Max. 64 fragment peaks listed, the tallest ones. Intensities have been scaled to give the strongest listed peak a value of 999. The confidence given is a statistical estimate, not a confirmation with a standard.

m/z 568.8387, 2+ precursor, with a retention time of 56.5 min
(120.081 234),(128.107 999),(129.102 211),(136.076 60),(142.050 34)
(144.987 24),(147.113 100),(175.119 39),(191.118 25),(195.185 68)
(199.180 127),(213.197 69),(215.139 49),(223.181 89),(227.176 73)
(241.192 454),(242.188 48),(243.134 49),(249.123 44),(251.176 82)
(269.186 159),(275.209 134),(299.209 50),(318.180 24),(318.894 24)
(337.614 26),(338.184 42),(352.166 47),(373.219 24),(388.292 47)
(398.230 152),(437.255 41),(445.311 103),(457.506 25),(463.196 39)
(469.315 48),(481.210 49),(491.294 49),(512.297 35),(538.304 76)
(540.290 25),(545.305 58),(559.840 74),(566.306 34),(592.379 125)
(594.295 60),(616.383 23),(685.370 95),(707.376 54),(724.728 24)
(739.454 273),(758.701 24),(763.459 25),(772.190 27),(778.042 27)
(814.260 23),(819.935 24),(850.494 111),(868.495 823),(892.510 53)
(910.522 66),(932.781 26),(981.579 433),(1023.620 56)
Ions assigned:
m/z 120.08: immonium F
m/z 128.11: a1
m/z 129.10: y1-H2O
m/z 147.11: y1
m/z 215.14: int(LE-CO)
m/z 241.19: a2
m/z 242.19: int(LK)
m/z 243.13: int(LE)
m/z 251.18: b2-H2O
m/z 269.19: b2
m/z 275.21: y2
m/z 299.21: int(GLK)
m/z 318.18: int(FGL)
m/z 352.17: int(FFG)
m/z 388.29: y3
m/z 398.23: b3
m/z 445.31: y4
m/z 481.21: int(EFFG)
m/z 491.29: y8++
m/z 559.84: parent-H2O++
m/z 592.38: y5
m/z 739.45: y6
m/z 868.50: y7
m/z 981.58: y8
Candidate: (ac)-ILEFFGLKK, confident
Mods: acetylation on the N-terminus
Theoretical neutral mass: 1135.6641 Da
Explained intensity: 72%
Bond coverage: 8 of 8
Stretches of unproven order: none

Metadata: The sample originates from Homo sapiens. Peptides were generated by digestion with trypsin. Peptide fragmentation: HCD.